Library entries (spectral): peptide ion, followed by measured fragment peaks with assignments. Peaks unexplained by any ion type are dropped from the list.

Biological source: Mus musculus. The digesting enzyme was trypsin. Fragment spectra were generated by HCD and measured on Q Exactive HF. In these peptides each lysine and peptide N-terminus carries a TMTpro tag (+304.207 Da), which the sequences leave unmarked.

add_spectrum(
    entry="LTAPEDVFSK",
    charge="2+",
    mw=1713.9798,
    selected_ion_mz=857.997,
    mzs=[120.081,199.108,227.103,305.214,342.129,390.303,418.298,441.198,451.320,501.335,519.346,538.352,562.389,572.373,590.383,685.420,784.489,899.518,931.506,1030.572,1125.612,1177.639,1196.645,1297.694],
    intensities=[9,12,17,71,40,58,100,11,97,18,74,56,16,24,67,34,37,12,36,11,41,8,9,9],
    ann=["Imm-F","internal PE-CO","internal PE","cleaved tag","internal PED","a1","b1","internal PEDV","y1","b2-H2O","b2","y2","a3","b3-H2O","b3","y3","y4","y5","b6","b7","y7","b8","y8","y9"]
)
Confidence: 0.99

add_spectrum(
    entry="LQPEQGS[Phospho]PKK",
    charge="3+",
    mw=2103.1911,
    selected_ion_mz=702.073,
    mzs=[305.215,355.161,390.304,418.299,451.320,490.842,518.363,530.363,546.358,669.413,730.940,772.453,900.512,980.675,1026.556,1460.874],
    intensities=[44,7,30,84,46,43,14,9,100,11,22,10,10,10,16,8],
    ann=["cleaved tag","internal QPE","a1","b1","y1","y3^2+","a2","internal PK","b2","prec-H3PO4^3+","y8-H3PO4^2+","b4","b5","y3","b7-H3PO4","y8-H3PO4"]
)
Confidence: 0.99